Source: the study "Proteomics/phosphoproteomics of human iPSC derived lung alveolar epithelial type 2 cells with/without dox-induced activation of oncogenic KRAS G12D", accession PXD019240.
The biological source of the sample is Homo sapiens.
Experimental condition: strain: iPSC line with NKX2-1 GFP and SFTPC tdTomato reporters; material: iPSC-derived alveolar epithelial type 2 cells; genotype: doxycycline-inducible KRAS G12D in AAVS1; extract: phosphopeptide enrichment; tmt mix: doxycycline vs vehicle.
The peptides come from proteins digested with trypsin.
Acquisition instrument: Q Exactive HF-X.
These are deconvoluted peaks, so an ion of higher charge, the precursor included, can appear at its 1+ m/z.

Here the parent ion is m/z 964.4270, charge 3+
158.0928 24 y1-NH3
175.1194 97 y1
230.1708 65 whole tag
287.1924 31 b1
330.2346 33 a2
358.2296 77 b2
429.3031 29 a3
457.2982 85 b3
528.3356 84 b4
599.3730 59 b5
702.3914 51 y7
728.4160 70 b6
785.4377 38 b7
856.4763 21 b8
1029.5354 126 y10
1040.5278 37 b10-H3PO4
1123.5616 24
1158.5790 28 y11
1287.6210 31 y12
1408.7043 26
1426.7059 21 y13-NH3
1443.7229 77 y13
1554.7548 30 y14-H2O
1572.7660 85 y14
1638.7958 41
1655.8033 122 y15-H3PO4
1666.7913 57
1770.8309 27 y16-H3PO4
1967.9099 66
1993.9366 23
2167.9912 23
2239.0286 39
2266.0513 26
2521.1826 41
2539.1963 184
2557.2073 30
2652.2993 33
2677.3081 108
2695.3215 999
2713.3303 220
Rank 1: [TMT6plex]-GAVAAEGAS[Phospho]DT[Phospho]EREEPTESQGLAAR
Assignment confidence: confident
PTMs: a TMT 6/10/11-plex tag on the N-terminus, phosphorylation on S9 and phosphorylation on T11
Cleavages seen: 15 of 24
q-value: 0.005
Source protein: PHD and RING finger domain-containing protein 1 (PHRF1, Q9P1Y6)
Measured neutral mass: 2890.259 Da